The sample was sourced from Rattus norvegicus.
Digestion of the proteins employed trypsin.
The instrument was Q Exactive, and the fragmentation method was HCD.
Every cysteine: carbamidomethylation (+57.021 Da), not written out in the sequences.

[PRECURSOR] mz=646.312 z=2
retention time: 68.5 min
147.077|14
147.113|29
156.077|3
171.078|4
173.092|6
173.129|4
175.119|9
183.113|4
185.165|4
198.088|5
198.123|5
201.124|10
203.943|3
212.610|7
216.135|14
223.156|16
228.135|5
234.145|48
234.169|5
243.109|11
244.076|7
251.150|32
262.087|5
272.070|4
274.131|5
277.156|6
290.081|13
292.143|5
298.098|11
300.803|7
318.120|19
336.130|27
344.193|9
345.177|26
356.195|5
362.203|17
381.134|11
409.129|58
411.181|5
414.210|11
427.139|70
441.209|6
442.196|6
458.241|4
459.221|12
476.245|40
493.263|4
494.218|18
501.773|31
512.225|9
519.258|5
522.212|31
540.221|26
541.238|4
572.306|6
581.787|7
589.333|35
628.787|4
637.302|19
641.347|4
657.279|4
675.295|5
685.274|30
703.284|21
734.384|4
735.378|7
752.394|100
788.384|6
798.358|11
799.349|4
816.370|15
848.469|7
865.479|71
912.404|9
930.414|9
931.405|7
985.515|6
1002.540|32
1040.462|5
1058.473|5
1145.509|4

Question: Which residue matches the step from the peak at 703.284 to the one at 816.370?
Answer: Measured gap 113.086 versus residue mass 113.084: a match to leucine or isoleucine (L/I).

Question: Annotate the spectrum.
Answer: 147.113 (y1), 234.145 (y2), 362.203 (y3), 476.245 (y4), 589.333 (y5), 752.394 (y6), 865.479 (y7), 1002.540 (y8), 501.773 (y8(2+)), 581.787 (y9(2+)), 290.081 (b2), 427.139 (b3), 540.221 (b4), 703.284 (b5), 816.370 (b6), 930.414 (b7), 1058.473 (b8), 1145.509 (b9), 216.135 (y2-18), 344.193 (y3-18), 345.177 (y3-17), 459.221 (y4-17), 572.306 (y5-17), 734.384 (y6-18), 985.515 (y8-17), 493.263 (y8-17(2+)), 272.070 (b2-18), 409.129 (b3-18), 522.212 (b4-18), 685.274 (b5-18), 798.358 (b6-18), 912.404 (b7-18), 1040.462 (b8-18), 262.087 (a2), 512.225 (a4), 675.295 (a5), 637.302 (p-18(2+)), 223.156 (internal-HL-28), 228.135 (internal-LN), 243.109 (internal-NQ), 251.150 (internal-HL), 277.156 (internal-LY), 298.098 (internal-CH), 356.195 (internal-LNQ), 411.181 (internal-CHL), 414.210 (internal-HLY), 519.258 (internal-YLNQ)

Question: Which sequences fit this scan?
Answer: ECHLYLNQSK, 0.99